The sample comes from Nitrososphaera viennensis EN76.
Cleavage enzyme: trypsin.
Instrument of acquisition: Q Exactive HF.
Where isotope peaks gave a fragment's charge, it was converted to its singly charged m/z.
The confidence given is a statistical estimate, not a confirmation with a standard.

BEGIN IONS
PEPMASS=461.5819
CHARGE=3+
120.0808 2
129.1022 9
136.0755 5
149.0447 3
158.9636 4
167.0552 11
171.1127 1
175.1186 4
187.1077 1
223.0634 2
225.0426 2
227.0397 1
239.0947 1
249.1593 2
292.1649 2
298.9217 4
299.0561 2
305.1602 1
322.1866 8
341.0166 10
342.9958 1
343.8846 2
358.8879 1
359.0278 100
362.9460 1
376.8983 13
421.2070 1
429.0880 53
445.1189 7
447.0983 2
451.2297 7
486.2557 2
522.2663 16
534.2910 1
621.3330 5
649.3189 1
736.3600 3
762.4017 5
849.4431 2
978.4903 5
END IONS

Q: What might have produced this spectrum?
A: LYKEIDVAEFR (99%)

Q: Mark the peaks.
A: immonium F at 120.0808 | immonium Y at 136.0755 | y1 at 175.1186 | a2 at 249.1593 | y2-NH3 at 305.1602 | y2 at 322.1866 | int(YKE) at 421.2070 | y3 at 451.2297 | int(KEID) at 486.2557 | y4 at 522.2663 | b4 at 534.2910 | y5 at 621.3330 | y6 at 736.3600 | b6 at 762.4017 | y7 at 849.4431 | y8 at 978.4903

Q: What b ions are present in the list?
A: b4 and b6.

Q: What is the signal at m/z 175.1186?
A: m/z 175.1186: y1, the last residue (R), charge 1+.